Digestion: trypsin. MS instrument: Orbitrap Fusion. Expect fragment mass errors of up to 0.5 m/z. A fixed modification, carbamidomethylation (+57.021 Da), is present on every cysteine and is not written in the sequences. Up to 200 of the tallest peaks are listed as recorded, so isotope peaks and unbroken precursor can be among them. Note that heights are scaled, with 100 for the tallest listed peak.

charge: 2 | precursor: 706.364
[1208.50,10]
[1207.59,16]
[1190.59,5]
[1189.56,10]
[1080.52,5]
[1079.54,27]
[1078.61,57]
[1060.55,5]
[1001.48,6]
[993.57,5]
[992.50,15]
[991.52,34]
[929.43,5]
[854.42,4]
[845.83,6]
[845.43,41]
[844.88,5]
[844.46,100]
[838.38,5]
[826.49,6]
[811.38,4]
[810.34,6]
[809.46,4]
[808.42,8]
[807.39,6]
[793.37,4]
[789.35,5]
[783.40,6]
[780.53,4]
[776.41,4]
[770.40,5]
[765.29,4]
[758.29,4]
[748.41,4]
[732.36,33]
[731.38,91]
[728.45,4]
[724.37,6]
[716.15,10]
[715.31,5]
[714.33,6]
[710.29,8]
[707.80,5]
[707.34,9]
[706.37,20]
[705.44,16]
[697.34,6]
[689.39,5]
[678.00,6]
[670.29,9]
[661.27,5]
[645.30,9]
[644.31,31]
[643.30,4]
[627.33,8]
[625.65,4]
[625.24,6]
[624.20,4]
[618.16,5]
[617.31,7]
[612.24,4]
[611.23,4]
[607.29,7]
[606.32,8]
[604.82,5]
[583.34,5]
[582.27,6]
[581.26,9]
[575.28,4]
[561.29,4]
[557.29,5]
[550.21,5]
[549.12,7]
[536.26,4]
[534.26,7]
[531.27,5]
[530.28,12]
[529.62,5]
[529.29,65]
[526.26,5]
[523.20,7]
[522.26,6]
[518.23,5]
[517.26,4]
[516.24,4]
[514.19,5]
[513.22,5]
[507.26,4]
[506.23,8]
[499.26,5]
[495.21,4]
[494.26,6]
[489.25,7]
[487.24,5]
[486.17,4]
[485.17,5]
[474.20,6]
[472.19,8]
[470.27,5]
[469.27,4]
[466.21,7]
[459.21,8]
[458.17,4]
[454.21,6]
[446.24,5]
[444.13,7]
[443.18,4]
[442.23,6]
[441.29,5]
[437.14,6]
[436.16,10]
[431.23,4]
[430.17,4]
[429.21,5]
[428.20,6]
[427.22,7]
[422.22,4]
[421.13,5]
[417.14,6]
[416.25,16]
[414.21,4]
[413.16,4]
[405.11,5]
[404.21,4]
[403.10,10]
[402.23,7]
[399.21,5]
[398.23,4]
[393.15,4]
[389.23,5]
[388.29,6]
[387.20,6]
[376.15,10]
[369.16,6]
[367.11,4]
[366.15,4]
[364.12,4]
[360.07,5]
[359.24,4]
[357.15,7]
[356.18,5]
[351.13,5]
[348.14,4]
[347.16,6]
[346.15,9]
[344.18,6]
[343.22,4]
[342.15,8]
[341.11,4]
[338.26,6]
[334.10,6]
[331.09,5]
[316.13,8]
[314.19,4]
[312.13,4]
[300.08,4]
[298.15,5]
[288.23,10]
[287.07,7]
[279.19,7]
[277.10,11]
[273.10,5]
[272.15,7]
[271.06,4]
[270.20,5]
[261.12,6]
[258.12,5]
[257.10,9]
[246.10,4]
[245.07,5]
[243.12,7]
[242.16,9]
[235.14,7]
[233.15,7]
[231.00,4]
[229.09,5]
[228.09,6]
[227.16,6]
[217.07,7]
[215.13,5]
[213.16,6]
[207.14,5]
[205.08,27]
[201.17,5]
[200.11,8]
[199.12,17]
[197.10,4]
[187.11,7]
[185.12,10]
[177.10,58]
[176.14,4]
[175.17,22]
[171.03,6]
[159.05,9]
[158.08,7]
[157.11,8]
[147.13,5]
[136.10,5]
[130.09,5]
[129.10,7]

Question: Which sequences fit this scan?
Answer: GFESFLSDLQIR (0.99)

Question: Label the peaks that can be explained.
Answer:
157.11: y_1-H2O+
175.17: y_1+
177.10: a_2+
187.11: b_2-H2O+
205.08: b_2+
288.23: y_2+
316.13: b_3-H2O+
334.10: b_3+
393.15: a_4+
403.10: b_4-H2O+
416.25: y_3+
417.14: y_3+ M+1
421.13: b_4+
529.29: y_4+
627.33: y_5-NH3+
644.31: y_5+
645.30: y_5+ M+1
731.38: y_6+
732.36: y_6+ M+1
826.49: y_7-H2O+
844.46: y_7+
991.52: y_8+
992.50: y_8+ M+1
1060.55: y_9-H2O+
1078.61: y_9+
1079.54: y_9+ M+1
1189.56: y_10-H2O+
1207.59: y_10+
1208.50: y_10+ M+1

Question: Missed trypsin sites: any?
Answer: No, none.